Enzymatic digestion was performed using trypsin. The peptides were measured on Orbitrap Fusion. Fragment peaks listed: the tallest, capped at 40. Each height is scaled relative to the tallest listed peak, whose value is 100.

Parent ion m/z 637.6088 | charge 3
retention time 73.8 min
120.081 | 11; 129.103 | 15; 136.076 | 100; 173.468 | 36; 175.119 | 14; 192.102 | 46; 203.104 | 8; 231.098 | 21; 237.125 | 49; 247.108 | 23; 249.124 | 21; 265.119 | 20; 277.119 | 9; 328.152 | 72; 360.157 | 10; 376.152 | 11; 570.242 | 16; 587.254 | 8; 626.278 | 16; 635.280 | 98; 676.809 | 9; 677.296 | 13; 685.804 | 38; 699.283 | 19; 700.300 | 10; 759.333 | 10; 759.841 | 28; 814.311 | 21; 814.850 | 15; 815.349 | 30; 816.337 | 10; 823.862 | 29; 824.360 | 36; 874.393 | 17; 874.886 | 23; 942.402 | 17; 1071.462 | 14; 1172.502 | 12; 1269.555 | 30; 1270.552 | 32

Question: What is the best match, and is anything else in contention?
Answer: {"YTEFTPTEKDEYAC(cm)R": "secure"}

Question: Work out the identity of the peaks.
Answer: 120.081 = immonium F | 136.076 = immonium Y | 175.119 = y1 | 203.104 = int. TE-CO | 231.098 = int. TE | 237.125 = a2 | 247.108 = b2-H2O | 249.124 = int. FT | 265.119 = b2 | 277.119 = int. EF | 328.152 = int. PTE | 376.152 = b3-H2O | 570.242 = y4 | 626.278 = y10-H2O^2 | 635.280 = y10^2 | 676.809 = y11-H2O^2 | 677.296 = y11-NH3^2 | 685.804 = y11^2 | 699.283 = y5 | 759.333 = y12^2 | 814.311 = y6 | 814.850 = y13-H2O^2 | 815.349 = y13-NH3^2 | 823.862 = y13^2 | 824.360 = y13^2 iso1 | 874.393 = y14^2 | 942.402 = y7 | 1071.462 = y8 | 1172.502 = y9 | 1269.555 = y10 | 1270.552 = y10 iso1

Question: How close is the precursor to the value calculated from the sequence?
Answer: The deviation from the calculated m/z of 637.6086 is +0.3 ppm.

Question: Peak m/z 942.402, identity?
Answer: The peak at m/z 942.402 is the ion y7, which here means the last 7 residues (KDEYACR), charge 1+.

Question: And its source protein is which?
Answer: Beta-2-microglobulin (B2M, P61769), residues 87 to 101.

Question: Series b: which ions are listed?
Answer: b2.